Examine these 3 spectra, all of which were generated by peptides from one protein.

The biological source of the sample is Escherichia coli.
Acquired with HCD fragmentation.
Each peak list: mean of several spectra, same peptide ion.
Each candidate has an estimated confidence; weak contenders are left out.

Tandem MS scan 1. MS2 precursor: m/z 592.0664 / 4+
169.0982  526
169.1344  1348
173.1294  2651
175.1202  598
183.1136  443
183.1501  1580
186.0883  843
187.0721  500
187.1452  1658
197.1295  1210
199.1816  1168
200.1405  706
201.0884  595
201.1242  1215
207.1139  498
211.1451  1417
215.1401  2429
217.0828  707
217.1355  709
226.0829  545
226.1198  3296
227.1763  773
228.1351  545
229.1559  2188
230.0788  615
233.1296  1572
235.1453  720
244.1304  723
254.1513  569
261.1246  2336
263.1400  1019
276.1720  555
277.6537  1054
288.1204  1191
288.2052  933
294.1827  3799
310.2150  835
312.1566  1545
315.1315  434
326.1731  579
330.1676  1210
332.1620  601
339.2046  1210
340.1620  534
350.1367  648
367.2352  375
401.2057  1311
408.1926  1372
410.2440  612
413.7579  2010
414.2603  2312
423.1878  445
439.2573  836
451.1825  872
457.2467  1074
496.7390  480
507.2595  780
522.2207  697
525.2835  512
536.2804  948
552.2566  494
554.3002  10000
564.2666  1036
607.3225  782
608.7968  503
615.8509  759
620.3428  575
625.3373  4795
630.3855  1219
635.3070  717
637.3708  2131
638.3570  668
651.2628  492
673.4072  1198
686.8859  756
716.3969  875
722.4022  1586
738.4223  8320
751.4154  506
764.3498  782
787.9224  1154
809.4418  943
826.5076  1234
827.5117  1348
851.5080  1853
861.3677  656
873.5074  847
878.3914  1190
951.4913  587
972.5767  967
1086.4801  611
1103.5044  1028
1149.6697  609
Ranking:
1. ITDAYAENPQIANLLLAPYFK	99%
Explained peaks: 169.0982: int AP, 186.0883: int AN, 187.0721: int DA, 187.1452: a2, 197.1295: b2-H2O, 199.1816: int LL-CO, 200.1405: int NL-CO, 201.0884: int AE, 215.1401: b2, 217.0828: int TD, 226.1198: int PQ, 227.1763: int LL, 228.1351: int NL, 233.1296: int PY-CO, 261.1246: int PY, 276.1720: y2-H2O, 277.6537: y4^2, 288.1204: int TDA, 294.1827: y2, 312.1566: b3-H2O, 315.1315: int AEN, 330.1676: b3, 332.1620: int APY, 339.2046: int PQI, 340.1620: int NPQ, 350.1367: int DAY, 401.2057: b4, 408.1926: int PYF, 410.2440: int PQIA, 451.1825: int TDAY, 457.2467: y3, 536.2804: a5, 554.3002: y4, 564.2666: b5, 625.3373: y5, 635.3070: b6, 637.3708: int PQIANL, 738.4223: y6, 764.3498: b7, 851.5080: y7, 861.3677: b8-NH3, 878.3914: b8, 1086.4801: b10-NH3, 1103.5044: b10, 1149.6697: y10

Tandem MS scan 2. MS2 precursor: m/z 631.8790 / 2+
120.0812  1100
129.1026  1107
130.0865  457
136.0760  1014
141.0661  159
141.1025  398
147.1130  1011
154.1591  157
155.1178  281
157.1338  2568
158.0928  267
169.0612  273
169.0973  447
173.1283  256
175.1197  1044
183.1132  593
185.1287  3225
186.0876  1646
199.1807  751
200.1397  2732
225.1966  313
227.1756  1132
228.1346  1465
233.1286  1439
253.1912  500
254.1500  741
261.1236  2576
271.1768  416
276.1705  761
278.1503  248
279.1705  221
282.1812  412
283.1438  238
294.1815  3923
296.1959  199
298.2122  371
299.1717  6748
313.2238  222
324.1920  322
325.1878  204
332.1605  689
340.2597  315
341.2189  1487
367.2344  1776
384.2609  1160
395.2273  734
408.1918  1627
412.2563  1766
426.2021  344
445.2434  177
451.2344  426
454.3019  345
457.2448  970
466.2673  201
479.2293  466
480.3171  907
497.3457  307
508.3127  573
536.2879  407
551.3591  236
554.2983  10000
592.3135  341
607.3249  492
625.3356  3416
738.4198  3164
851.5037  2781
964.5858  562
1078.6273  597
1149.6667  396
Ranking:
1. IANLLLAPYFK	99%
Explained peaks: 120.0812: F immonium, 129.1026: y1-H2O, 130.0865: y1-NH3, 136.0760: Y immonium, 141.1025: int AP-CO, 147.1130: y1, 157.1338: a2, 158.0928: int AN-CO, 169.0973: int AP, 185.1287: b2, 186.0876: int AN, 199.1807: int LL-CO, 200.1397: int NL-CO, 227.1756: int LL, 228.1346: int NL, 233.1286: int PY-CO, 261.1236: int PY, 271.1768: a3, 276.1705: y2-H2O, 282.1812: int LAP, 294.1815: y2, 298.2122: int LLA, 299.1717: b3, 332.1605: int APY, 340.2597: int LLL, 341.2189: int NLL, 384.2609: a4, 395.2273: b4-NH3, 408.1918: int PYF, 412.2563: b4, 445.2434: int LAPY, 454.3019: int NLLL, 457.2448: y3, 479.2293: int APYF, 508.3127: b5-NH3, 536.2879: y4-H2O, 554.2983: y4, 625.3356: y5, 738.4198: y6, 851.5037: y7, 964.5858: y8, 1078.6273: y9, 1149.6667: y10

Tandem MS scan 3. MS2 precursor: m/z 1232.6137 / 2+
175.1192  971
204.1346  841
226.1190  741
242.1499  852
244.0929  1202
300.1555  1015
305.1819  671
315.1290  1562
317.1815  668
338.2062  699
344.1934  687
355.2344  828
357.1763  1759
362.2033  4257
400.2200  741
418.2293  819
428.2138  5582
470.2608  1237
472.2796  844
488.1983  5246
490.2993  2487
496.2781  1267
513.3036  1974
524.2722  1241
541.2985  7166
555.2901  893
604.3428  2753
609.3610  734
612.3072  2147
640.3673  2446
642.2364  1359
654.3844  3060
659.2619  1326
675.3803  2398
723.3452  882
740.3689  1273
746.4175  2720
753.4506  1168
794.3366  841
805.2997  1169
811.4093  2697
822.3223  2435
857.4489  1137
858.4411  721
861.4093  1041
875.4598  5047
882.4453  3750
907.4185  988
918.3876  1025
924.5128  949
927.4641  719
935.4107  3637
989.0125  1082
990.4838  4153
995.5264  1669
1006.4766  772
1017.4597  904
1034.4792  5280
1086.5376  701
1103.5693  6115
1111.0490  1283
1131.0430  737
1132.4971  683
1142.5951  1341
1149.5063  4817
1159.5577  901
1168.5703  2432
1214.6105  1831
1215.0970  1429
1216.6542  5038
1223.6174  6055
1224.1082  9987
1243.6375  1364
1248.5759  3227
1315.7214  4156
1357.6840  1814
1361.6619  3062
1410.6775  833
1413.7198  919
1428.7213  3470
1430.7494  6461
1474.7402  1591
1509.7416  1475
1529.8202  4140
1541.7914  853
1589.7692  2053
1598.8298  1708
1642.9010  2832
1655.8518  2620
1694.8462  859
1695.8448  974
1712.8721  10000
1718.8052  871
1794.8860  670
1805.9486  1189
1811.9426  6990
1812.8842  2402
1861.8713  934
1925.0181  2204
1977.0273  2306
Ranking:
1. KDEDGNYLVDVILDEAANKGTGK	99%
Explained peaks: 204.1346: y2, 226.1190: b2-H2O, 305.1819: y3, 344.1934: y4-H2O, 362.2033: y4, 488.1983: b4, 490.2993: y5, 604.3428: y6, 642.2364: b6-NH3, 659.2619: b6, 675.3803: y7, 746.4175: y8, 794.3366: a7, 805.2997: b7-NH3, 822.3223: b7, 857.4489: y9-H2O, 858.4411: y9-NH3, 875.4598: y9, 907.4185: a8, 918.3876: b8-NH3, 935.4107: b8, 989.0125: y19^2, 990.4838: y10, 1006.4766: a9, 1017.4597: b9-NH3, 1034.4792: b9, 1086.5376: y11-NH3, 1103.5693: y11, 1111.0490: y21^2, 1131.0430: b21^2, 1149.5063: b10, 1159.5577: b22^2, 1168.5703: y22^2, 1216.6542: y12, 1223.6174: prec-H2O^2, 1224.1082: prec-NH3^2, 1248.5759: b11, 1315.7214: y13, 1361.6619: b12, 1413.7198: y14-NH3, 1430.7494: y14, 1474.7402: b13, 1529.8202: y15, 1589.7692: b14, 1642.9010: y16, 1718.8052: b15, 1805.9486: y17, 1977.0273: y19

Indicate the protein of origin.
6-phosphogluconate dehydrogenase, decarboxylating (gnd, P00350).

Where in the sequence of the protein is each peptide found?
KDEDGNYLVDVILDEAANKGTGK (242-264), ITDAYAENPQIANLLLAPYFK (374-394), IANLLLAPYFK (384-394).

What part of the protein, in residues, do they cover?
9%, that is 44 of 468 residues.